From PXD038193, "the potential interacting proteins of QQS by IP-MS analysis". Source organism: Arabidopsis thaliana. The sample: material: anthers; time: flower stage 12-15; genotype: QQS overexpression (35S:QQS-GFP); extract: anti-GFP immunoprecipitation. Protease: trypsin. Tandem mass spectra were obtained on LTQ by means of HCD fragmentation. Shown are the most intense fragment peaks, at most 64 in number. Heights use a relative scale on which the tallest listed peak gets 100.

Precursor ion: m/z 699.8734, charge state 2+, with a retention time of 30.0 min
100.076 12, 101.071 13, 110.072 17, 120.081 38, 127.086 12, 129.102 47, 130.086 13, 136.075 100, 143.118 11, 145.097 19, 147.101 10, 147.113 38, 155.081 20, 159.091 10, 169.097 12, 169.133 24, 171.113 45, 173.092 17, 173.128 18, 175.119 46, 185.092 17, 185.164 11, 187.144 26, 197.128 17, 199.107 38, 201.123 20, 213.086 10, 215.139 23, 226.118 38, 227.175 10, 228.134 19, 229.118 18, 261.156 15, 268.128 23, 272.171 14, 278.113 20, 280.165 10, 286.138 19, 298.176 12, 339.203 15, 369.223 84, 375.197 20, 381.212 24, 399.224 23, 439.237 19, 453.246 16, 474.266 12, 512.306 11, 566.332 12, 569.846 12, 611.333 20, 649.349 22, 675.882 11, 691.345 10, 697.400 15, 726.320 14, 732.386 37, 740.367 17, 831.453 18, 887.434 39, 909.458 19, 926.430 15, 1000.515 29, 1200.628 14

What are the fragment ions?
y1 +K 147.113
y2 +N 261.156
y3 +N 375.197
y4 +V 474.266
y5 +H 611.333
y6 +E 740.367
y7 +F 887.434
y8 +I 1000.515
y10 +SL 1200.628
y11++ +P 649.349
b2 +TP 199.107
b3 +S 286.138
b4 +L 399.224
b5 +I 512.306
y1-H2O 129.102
y1-NH3 130.086
b3-H2O 268.128
b4-H2O 381.212
a2 171.113
int PSL-H2O 280.165
int PSL 298.176
Imm-H 110.072
Imm-F 120.081

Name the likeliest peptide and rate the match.
TPSLIFEHVNNK
Chance of being right: 0.99

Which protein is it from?
Casein kinase II subunit alpha-4, chloroplastic (CKA4, O64816), residues 201 to 212 (not unique: other genes encoding it, 1).

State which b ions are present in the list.
b2, b3, b4 and b5.